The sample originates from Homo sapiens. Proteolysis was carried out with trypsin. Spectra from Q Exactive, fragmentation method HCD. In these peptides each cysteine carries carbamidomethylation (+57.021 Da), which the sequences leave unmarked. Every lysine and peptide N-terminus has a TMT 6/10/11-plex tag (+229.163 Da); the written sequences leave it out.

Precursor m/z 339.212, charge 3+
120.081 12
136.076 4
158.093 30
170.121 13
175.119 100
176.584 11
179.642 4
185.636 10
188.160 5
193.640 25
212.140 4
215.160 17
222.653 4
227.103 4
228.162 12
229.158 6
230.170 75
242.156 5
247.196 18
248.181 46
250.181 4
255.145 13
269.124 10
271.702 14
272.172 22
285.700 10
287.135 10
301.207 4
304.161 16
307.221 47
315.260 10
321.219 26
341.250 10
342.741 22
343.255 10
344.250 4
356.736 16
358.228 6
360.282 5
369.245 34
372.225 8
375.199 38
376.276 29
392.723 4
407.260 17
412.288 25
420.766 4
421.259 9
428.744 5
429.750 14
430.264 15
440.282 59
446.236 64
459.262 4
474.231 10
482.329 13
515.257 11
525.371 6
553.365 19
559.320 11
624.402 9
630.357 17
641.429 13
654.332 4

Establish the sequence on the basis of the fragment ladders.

The precursor ion (m/z 339.212, charge 3+) has a neutral mass of 1014.614 Da.

The y series is read from the C-terminus and starts from water plus a proton (19.018):
y1 175.119: +156.101 = R
y2 304.161: +129.042 = E
y3 375.199: +71.038 = A
y4 446.236: +71.037 = A
y5 559.320: +113.084 = L/I
y6 630.357: +71.037 = A
Last y ion to MH+: 385.26 = R with the terminal +229.16

The peptide comes out as RALAAER, calculated mass 1014.614 Da. The mass differences alone cannot distinguish L from I.

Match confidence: 0.99
Assignments:
  175.12 y1
  230.17 whole tag
  446.24 y4
  440.28 b2-NH3
  375.20 y3
  158.09 y1-NH3
  321.22 b4(2+)
  193.64 b1(2+)
  553.37 b3-NH3
  630.36 y6
  356.74 b5(2+)
  304.16 y2
  641.43 b4
  559.32 y5
  287.14 y2-NH3
  285.70 b3(2+)
  421.26 b6(2+)
  624.40 b4-NH3
  229.16 b2(2+)